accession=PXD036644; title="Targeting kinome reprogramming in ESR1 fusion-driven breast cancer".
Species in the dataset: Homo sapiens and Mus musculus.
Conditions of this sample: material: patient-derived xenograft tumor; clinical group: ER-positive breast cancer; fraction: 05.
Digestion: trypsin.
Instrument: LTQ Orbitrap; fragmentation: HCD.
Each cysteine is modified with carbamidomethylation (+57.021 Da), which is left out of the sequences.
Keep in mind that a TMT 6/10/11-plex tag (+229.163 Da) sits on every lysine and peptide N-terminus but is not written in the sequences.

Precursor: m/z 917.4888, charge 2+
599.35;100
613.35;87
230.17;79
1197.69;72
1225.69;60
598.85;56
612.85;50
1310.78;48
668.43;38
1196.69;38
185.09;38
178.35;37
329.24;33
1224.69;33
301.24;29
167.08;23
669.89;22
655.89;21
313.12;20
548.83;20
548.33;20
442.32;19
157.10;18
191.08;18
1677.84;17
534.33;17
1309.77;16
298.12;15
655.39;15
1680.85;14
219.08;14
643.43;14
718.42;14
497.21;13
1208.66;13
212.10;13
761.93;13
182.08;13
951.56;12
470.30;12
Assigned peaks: 182.08 -> y(1) +Y, 313.12 -> y(2) +M, 497.21 -> y(4) +PS, 329.24 -> b(1) +V, 442.32 -> b(2) +L, 548.33 -> b(8)++, 1224.69 -> b(9) +E, 612.85 -> b(9)++, 668.43 -> b(4)-NH3, 301.24 -> a(1), 1196.69 -> a(9), 230.17 -> tag ion, 548.83 -> b(8)++ isotope
Sequence: VLSRPNAQELPSMY (near certain, 99%)
PTMs: only the fixed ones
Formula: C78[13C]4H133N20[15N]O24S
Theoretical neutral mass: 1832.9658 Da
Precursor mass error: -1.5 ppm
Intensity explained: 34%
Bonds covered: 7 of 13
Neutral mass: 1832.963 Da
Cleavage: one end was not made by the enzyme